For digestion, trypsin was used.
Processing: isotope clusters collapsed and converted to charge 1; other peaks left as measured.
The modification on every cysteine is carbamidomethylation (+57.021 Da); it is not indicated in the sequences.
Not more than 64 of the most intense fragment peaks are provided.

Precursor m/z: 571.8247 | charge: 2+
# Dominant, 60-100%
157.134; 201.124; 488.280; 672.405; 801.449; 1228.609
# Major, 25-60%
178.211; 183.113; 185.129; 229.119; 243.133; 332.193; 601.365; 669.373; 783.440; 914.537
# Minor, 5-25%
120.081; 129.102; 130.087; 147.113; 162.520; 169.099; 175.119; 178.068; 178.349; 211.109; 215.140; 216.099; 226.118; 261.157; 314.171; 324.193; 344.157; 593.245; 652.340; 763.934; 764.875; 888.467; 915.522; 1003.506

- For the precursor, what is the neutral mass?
  1141.635 Da, calculated as (m/z − 1.00728) × 2.

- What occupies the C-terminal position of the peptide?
  That is lysine (K).

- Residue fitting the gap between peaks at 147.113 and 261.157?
  That is a gap of 114.044, so it matches asparagine (N) (residue mass 114.043).

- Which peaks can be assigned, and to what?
  147.113 -> y1 +K, 261.157 -> y2 +N, 332.193 -> y3 +A, 488.280 -> y5 +GV, 601.365 -> y6 +L, 672.405 -> y7 +A, 801.449 -> y8 +E, 914.537 -> y9 +L, 229.119 -> b2 +EV, 129.102 -> y1-H2O, 130.087 -> y1-NH3, 783.440 -> y8-H2O, 211.109 -> b2-H2O, 324.193 -> b3-H2O, 201.124 -> a2, 157.134 -> AL-CO internal, 185.129 -> AL internal, 215.140 -> LE-CO internal, 243.133 -> LE internal, 314.171 -> LEA internal

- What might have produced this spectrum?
  EVLEALGVANK (99%)

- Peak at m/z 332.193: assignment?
  For m/z 332.193, the assignment is y3: the last 3 residues (ANK), charge 1+.

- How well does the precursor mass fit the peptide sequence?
  The expected m/z is 571.8244, making the error +0.5 ppm.